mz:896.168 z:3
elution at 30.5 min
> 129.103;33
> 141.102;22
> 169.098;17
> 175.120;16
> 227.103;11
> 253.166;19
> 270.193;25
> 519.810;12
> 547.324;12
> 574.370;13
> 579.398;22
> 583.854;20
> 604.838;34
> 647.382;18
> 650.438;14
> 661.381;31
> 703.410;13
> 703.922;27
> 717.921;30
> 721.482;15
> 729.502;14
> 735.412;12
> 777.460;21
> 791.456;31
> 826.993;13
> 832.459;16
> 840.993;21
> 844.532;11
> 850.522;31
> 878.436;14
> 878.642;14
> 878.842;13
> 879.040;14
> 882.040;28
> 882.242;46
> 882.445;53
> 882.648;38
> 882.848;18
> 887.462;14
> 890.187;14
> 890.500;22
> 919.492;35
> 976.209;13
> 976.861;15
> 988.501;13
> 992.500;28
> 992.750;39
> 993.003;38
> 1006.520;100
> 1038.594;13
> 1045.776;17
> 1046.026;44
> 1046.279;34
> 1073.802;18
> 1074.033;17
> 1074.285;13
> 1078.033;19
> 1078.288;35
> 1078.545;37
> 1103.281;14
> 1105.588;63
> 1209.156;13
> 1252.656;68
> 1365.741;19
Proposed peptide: LRPLVAAEKDDLLFVSSEESAIRK
Assignment confidence: 99%
Modified residues: none
Theoretical neutral mass: 2685.4701 Da
Matched intensity: 45%
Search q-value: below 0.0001
Protein's organism: Methanococcus maripaludis
Stretches of unproven order: L1-R2, P3-V5, K9-D10, S20-K24
Labelled peaks: y5 574.370 | y6 703.410 | y7 832.459 | y8 919.492 | y9 1006.520 | y10 1105.588 | y11 1252.656 | y12 1365.741 | y22²⁺ 1209.156 | b2 270.193 | b5 579.398 | b6 650.438 | b7 721.482 | b8 850.522 | b10²⁺ 547.324 | b11²⁺ 604.838 | b12²⁺ 661.381 | b13²⁺ 717.921 | b14²⁺ 791.456 | b15²⁺ 840.993 | y1-H2O 129.103 | y9-H2O 988.501 | b2-NH3 253.166 | b3-H2O²⁺ 175.120 | p-NH3³⁺ 890.500

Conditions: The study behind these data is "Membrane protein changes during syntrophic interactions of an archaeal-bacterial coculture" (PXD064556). The study covers Nitratidesulfovibrio vulgaris str. Hildenborough and Methanococcus maripaludis S2. Proteolysis was carried out with trypsin. Instrument: Orbitrap Exploris 480, HCD.